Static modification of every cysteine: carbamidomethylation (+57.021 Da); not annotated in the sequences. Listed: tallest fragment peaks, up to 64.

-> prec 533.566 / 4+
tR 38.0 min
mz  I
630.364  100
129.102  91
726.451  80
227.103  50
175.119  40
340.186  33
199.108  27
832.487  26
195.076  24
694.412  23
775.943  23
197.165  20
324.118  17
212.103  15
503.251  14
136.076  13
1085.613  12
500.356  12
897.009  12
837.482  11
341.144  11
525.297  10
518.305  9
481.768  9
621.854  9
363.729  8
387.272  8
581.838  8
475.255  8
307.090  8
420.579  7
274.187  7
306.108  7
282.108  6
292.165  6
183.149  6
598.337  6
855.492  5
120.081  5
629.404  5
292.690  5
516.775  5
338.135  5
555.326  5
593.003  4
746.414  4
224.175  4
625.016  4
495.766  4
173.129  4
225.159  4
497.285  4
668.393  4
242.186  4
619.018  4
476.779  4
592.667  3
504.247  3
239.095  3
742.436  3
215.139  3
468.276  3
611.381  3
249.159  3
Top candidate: KIPELYKPIFRVESQKR
ID confidence: near certain, 99%
PTMs: none; Molecular formula: C99H163N27O25; Matched intensity: 42%; Bonds covered: 12 of 16; Protein: Dedicator of cytokinesis protein 8 (DOCK8, Q8NF50); Neutral mass: 2130.235 Da
Ions assigned: y10++ at 630.364, y1 at 175.119, int IPE at 340.186, y13++ at 832.487, y11++ at 694.412, y12++ at 775.943, int PELY at 503.251, Imm-Y at 136.076, y14++ at 897.009, y8++ at 525.297, y4 at 518.305, y10-NH3++ at 621.854, y9++ at 581.838, y10+++ at 420.579, y14+++ at 598.337, b7-NH3 at 855.492, Imm-F at 120.081, y13+++ at 555.326, y6 at 746.414, b2-H2O at 224.175, b2-NH3 at 225.159, y16+++ at 668.393, b2 at 242.186, b8-NH3++ at 476.779

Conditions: Organism: Homo sapiens. Cleaved with trypsin. Dissociation method: HCD.